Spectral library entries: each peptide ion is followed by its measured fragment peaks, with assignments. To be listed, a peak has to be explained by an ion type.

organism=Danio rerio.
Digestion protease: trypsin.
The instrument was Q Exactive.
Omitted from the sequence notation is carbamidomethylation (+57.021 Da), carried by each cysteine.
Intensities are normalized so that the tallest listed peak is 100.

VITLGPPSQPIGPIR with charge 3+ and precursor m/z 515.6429
127.086 21 internal GP-CO
143.118 25 internal LG-CO
155.081 22 internal GP
171.112 20 internal LG
175.118 18 y1
183.149 22 internal PI-CO
185.092 4 internal PS
185.164 59 a2
187.143 28 internal IT-CO
197.128 5 internal IT-H2O
211.143 6 internal PI
213.159 25 b2
215.138 31 internal IT
254.149 4 internal TLG-H2O
264.134 9 internal PPS-H2O
268.164 5 internal LGP
272.159 8 internal TLG
282.145 4 internal PPS
288.202 4 y2
295.140 4 internal PSQ-H2O
296.195 11 b3-H2O
313.151 6 internal PSQ
314.206 11 b3
328.222 8 internal ITL
410.201 9 internal PPSQ
425.250 10 y4-NH3
442.276 52 y4
484.311 8 b5
555.359 19 y5
635.388 9 y6-NH3
652.412 100 y6
763.445 6 y7-NH3
780.463 4 y7
867.503 7 y8
964.557 23 y9
1118.624 6 y11
Chance of being right: 0.99

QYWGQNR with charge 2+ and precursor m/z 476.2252
84.045 30 Q-NH3 immonium
87.056 7 N immonium
101.071 27 a1
112.087 6 R-NH3 immonium
136.076 60 Y immonium
158.092 7 y1-NH3
159.091 100 W immonium
175.119 28 y1
264.134 29 a2
272.135 8 y2-NH3
274.118 28 b2-H2O
289.162 9 y2
292.129 3 b2
417.220 8 y3
457.216 14 y4-NH3
474.241 85 y4
643.296 6 y5-NH3
660.320 68 y5
Chance of being right: 0.99